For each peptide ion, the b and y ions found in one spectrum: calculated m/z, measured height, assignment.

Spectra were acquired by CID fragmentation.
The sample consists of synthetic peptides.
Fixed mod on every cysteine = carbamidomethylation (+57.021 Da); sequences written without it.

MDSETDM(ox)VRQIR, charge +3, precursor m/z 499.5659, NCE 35
175.119 ... 1 y1+
208.634 ... 1 y3++
247.075 ... 18 b2+
288.203 ... 1 y2+
334.107 ... 2 b3+
336.219 ... 1 y5++
416.262 ... 5 y3+
463.149 ... 4 b4+
467.250 ... 10 y7++
517.774 ... 21 y8++
541.218 ... 1 b9++
564.197 ... 1 b5+
572.363 ... 1 y4+
582.296 ... 9 y9++
605.247 ... 1 b10++
625.812 ... 76 y10++
671.431 ... 1 y5+
679.224 ... 1 b6+
683.325 ... 100 y11++
818.466 ... 1 y6+
826.259 ... 1 b7+
925.328 ... 1 b8+
933.493 ... 1 y7+

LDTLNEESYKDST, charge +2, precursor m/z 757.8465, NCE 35
229.118 ... 2 b2+
322.124 ... 2 y3+
330.166 ... 10 b3+
415.182 ... 6 y7++
443.250 ... 5 b4+
450.219 ... 31 y4+
536.725 ... 1 y9++
557.293 ... 6 b5+
593.267 ... 1 y10++
597.288 ... 4 b10++
613.283 ... 18 y5+
643.791 ... 17 y11++
654.801 ... 40 b11++
686.336 ... 13 b6+
698.317 ... 100 b12++
700.315 ... 40 y6+
701.304 ... 18 y12++
815.378 ... 15 b7+
829.357 ... 32 y7+
902.410 ... 7 b8+
958.400 ... 26 y8+
1065.474 ... 21 b9+
1072.443 ... 44 y9+
1185.527 ... 8 y10+
1193.568 ... 19 b10+
1286.575 ... 11 y11+
1308.595 ... 22 b11+
1395.627 ... 2 b12+
1401.602 ... 2 y12+

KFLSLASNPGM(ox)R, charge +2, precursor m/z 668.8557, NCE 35
276.171 ... 7 b2+
322.154 ... 2 y2+
374.224 ... 1 b7++
379.176 ... 2 y3+
389.255 ... 12 b3+
431.216 ... 2 y8++
431.245 ... 2 b8++
474.732 ... 4 y9++
476.229 ... 62 y4+
476.287 ... 62 b4+
479.771 ... 2 b9++
508.282 ... 1 b10++
531.274 ... 3 y10++
581.800 ... 2 b11++
589.371 ... 41 b5+
590.271 ... 33 y5+
604.808 ... 20 y11++
660.408 ... 100 b6+
677.304 ... 44 y6+
747.440 ... 17 b7+
748.341 ... 94 y7+
861.425 ... 62 y8+
861.483 ... 62 b8+
948.457 ... 60 y9+
958.536 ... 1 b9+
1015.557 ... 2 b10+
1061.541 ... 55 y10+
1162.593 ... 6 b11+
1208.609 ... 34 y11+

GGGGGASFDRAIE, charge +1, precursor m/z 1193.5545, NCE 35
357.152 ... 1 b6+
444.184 ... 1 b7+
488.283 ... 100 y4+
591.252 ... 1 b8+
603.310 ... 4 y5+
706.279 ... 5 b9+
750.378 ... 6 y6+
837.410 ... 8 y7+
862.380 ... 52 b10+
908.447 ... 8 y8+
933.417 ... 26 b11+
965.469 ... 7 y9+
1022.490 ... 11 y10+
1046.501 ... 73 b12+
1079.512 ... 31 y11+
1136.533 ... 5 y12+

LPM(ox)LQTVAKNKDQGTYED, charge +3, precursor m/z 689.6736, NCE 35
211.144 ... 2 b2+
263.087 ... 5 y2+
358.180 ... 7 b3+
426.151 ... 9 y3+
471.264 ... 5 b4+
499.789 ... 2 b9++
527.198 ... 1 y4+
535.225 ... 5 y9++
556.810 ... 6 b10++
584.220 ... 6 y5+
599.273 ... 19 y10++
599.322 ... 19 b5+
620.858 ... 12 b11++
634.791 ... 14 y11++
678.371 ... 35 b12++
700.370 ... 8 b6+
712.278 ... 24 y6+
734.849 ... 21 y13++
742.401 ... 18 b13++
770.911 ... 6 b14++
798.879 ... 37 y14++
799.438 ... 37 b7+
821.435 ... 30 b15++
827.305 ... 9 y7+
855.421 ... 47 y15++
870.475 ... 18 b8+
902.967 ... 70 b16++
928.938 ... 100 y16++
955.400 ... 6 y8+
967.488 ... 41 b17++
977.465 ... 43 y17++
998.570 ... 6 b9+
1069.443 ... 15 y9+
1112.613 ... 1 b10+
1197.538 ... 2 y10+
1240.708 ... 1 b11+
1268.575 ... 1 y11+
1355.735 ... 1 b12+
1468.691 ... 1 y13+
1596.750 ... 1 y14+